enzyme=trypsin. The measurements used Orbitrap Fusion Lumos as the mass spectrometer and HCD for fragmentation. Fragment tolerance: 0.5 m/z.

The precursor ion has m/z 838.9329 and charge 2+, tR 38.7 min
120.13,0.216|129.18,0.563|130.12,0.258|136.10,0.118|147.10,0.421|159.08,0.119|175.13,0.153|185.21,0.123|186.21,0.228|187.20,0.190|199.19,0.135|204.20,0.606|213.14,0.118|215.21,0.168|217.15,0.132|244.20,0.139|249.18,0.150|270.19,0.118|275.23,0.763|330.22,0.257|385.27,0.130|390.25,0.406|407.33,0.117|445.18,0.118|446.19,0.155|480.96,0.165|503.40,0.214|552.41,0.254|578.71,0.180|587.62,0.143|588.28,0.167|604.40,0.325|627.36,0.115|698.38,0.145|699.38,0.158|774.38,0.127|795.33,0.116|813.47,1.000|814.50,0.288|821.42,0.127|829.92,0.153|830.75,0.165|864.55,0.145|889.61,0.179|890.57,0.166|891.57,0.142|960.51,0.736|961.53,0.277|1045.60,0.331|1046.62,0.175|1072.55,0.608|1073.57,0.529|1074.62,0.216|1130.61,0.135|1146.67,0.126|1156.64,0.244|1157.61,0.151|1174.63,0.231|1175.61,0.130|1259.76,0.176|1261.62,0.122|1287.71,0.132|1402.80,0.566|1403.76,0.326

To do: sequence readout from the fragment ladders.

Given a precursor m/z of 838.9329 and a charge of 2+, the neutral mass equals 1675.851 Da.

Reading from the C-terminal end, the y series starts at water plus a proton (19.018):
y1 147.10: +128.08 = K/Q
y2 204.20: +57.10 = G
y3 275.23: +71.03 = A
y4 390.25: +115.02 = D
y5 503.40: +113.15 = L/I
y6 604.40: +101.00 = T
y8 864.55: +260.15 = tentatively E + M, or F + L/I, or L/I + M(+15.99), or P + Y, order unknown
MH+ - last y ion: 812.31 = a stretch that the mass alone does not identify

The b series is read from the N-terminus and starts from a proton (1.007):
b2 270.19: +269.18 = tentatively L/I + R, order unknown
b3 385.27: +115.08 = D
b5 627.36: +242.09 = tentatively E + L/I, or K/Q + N, order unknown
b6 698.38: +71.02 = A
b7 813.47: +115.09 = D
b8 960.51: +147.04 = F
b10 1174.63: +214.12 = tentatively D + V, or L/I + T, order unknown
b11 1287.71: +113.08 = L/I
b12 1402.80: +115.09 = D
Interval from the last b ion to the full peptide (MH+ less H2O): 256.05 = tentatively K/Q + K/Q

Joining the ladders at b 960.51 and y 604.40: 112.96 = L/I

What the steps support is <269.18>D<242.09>ADFLTLDAG(K/Q); they leave the rest open. L stands for leucine or isoleucine, which have the same mass.

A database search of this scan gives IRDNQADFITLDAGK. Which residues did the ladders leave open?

269.18 Da is IR, whose residues add up to 269.185.
242.09 Da is NQ, whose residues add up to 242.102.
Peptide mass: 1675.853 Da (calculated).

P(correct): 99%
Marked peaks:
m/z 120.13: immonium F
m/z 129.18: y1-H2O
m/z 147.10: y1
m/z 186.21: y2-H2O
m/z 204.20: y2
m/z 270.19: b2
m/z 275.23: y3
m/z 385.27: b3
m/z 390.25: y4
m/z 407.33: b7++
m/z 480.96: b8++
m/z 503.40: y5
m/z 604.40: y6
m/z 627.36: b5
m/z 698.38: b6
m/z 813.47: b7
m/z 814.50: b7 isotope
m/z 829.92: parent-H2O++
m/z 864.55: y8
m/z 960.51: b8
m/z 1146.67: a10
m/z 1156.64: b10-H2O
m/z 1174.63: b10
m/z 1175.61: b10 isotope
m/z 1259.76: a11
m/z 1287.71: b11
m/z 1402.80: b12
m/z 1403.76: b12 isotope